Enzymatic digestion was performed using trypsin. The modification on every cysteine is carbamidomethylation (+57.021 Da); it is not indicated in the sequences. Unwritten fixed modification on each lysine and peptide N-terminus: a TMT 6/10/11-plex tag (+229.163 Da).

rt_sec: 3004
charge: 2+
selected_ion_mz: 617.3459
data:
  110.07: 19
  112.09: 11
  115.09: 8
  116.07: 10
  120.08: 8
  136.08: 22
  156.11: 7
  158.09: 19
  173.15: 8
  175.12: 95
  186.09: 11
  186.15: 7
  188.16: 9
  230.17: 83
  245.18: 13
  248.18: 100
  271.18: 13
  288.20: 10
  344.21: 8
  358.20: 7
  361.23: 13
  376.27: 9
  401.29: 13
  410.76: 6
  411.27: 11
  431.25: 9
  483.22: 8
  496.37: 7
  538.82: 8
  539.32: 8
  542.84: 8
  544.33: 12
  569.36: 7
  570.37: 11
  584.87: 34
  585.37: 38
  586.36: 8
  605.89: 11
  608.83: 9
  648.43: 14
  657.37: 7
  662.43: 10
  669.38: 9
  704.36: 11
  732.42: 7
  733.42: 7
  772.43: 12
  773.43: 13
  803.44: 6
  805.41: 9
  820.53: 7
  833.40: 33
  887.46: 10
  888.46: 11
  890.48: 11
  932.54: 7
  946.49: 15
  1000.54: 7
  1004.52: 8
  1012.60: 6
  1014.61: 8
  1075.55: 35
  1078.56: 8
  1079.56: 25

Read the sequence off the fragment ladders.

The precursor, m/z 617.3459 with charge state 2+, has neutral mass 1232.677 Da.

From the C-terminus, the y series, with water plus one proton (19.018) as its origin:
y1 175.12: +156.10 = R
y2 288.20: +113.08 = L/I
y3 401.29: +113.09 = L/I
y(n) 803.44: +402.15 = an unresolved gap
y(n) 890.48: +87.04 = S
How far from the last y ion to MH+? 343.20 = N with the terminal +229.16

b ions: N-terminus first, starting mass one proton (1.007):
b1 344.21: +343.20 = N with the terminal +229.16
b2 431.25: +87.04 = S
b3 544.33: +113.08 = L/I
b4 704.36: +160.03 = C(+57.02)
b5 833.40: +129.04 = E
b6 946.49: +113.09 = L/I
Gap between the last b ion and the whole peptide (MH+, less water): 269.18 = possibly L/I + R

The spectrum is assigned to NSLCELIR, calculated mass 1232.675 Da. The ladders do not distinguish L from I.

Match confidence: high, 99%
Fragment matches:
112.09	Imm-R-NH3
158.09	y1-NH3
175.12	y1
230.17	intact tag
271.18	y2-NH3
288.20	y2
344.21	b1
401.29	y3
431.25	b2
544.33	b3
608.83	p-NH3^2
704.36	b4
803.44	y6
805.41	a5
833.40	b5
890.48	y7
946.49	b6